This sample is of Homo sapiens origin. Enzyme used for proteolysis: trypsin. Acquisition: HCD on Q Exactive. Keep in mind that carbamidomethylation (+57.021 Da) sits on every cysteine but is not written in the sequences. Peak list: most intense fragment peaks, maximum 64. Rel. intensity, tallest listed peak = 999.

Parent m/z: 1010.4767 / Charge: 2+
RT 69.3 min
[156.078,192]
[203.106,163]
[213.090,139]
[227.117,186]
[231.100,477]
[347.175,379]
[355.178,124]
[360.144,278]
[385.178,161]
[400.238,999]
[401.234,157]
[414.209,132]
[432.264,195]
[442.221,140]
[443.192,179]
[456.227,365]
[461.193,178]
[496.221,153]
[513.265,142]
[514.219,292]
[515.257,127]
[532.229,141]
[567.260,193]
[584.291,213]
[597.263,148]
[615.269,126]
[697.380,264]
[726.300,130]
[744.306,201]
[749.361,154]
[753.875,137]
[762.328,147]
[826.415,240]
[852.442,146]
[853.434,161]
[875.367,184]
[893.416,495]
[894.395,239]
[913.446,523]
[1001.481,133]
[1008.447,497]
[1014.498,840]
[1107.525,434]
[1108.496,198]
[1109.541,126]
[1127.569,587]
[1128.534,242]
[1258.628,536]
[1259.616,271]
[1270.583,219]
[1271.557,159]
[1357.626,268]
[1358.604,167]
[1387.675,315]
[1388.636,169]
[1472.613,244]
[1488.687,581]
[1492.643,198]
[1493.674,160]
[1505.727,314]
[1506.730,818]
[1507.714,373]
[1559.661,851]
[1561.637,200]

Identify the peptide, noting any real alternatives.
TEETATEMLTSELQTQAH (very strong, 99%)

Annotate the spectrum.
y9+ 1014.50 | y10+ 1127.57 | y11+ 1258.63 | y8+ 913.45 | b2+ 231.10 | y4+ 456.23 | y12+ 1387.68 | b5-H2O+ 514.22 | b3+ 360.14 | y6+ 697.38 | y7+ 826.42 | y5+ 584.29 | b7-H2O+ 744.31 | y5-NH3+ 567.26 | y1+ 156.08 | y2+ 227.12 | b8-H2O+ 875.37 | b4+ 461.19 | a2+ 203.11 | b7+ 762.33 | b5+ 532.23 | b2-H2O+ 213.09 | p-H2O++ 1001.48 | b6-H2O+ 615.27 | y3+ 355.18

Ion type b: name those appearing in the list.
b2, b3, b4, b5 and b7.

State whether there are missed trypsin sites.
No missed cleavages.